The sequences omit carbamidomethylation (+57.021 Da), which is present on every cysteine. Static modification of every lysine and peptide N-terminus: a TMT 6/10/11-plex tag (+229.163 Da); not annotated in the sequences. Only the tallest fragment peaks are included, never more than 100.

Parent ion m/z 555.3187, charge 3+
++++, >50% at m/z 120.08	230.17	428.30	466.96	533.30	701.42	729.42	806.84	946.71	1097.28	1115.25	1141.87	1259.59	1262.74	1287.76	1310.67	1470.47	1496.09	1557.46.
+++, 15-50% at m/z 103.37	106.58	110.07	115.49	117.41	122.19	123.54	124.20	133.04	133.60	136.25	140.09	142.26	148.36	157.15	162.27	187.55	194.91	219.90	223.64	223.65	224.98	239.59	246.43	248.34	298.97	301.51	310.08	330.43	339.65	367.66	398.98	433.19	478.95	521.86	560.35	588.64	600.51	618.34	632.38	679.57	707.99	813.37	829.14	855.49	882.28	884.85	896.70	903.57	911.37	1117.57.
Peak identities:
533.30: y5
632.38: y6
729.42: y7
428.30: b2
701.42: b4
120.08: immonium F
133.04: immonium C(cam)
230.17: tag ion
Peptide call: VVLCFSPVGSTLR [highly likely]
PTMs: only the fixed ones
Calculated monoisotopic mass: 1662.9330 Da
Error: +0.8 ppm
Cleavages seen: 5 of 12
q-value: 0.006
Measured neutral mass: 1662.934 Da
Residues the ladder does not order: V1-V2, L3-C4, F5-S6, G9-R13

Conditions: Sampled organism(s): Mytilus galloprovincialis. Protein digestion was performed with trypsin. Instrument of acquisition: LTQ Orbitrap Elite.